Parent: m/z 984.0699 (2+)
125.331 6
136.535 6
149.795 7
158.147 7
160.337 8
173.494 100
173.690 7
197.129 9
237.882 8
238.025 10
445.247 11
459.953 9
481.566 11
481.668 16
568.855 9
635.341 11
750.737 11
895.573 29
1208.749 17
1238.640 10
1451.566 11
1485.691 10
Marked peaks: 895.573 = y_8, 1208.749 = y_11 +EAL, 445.247 = b_4
Proposed peptides:
1. TPVFSNIEALPANLLLVR 0.60
Neutral mass: 1966.125 Da

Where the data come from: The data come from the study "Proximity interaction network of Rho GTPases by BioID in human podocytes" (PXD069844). organism=Homo sapiens. Digestion was done with trypsin. Acquisition was done on Orbitrap Fusion.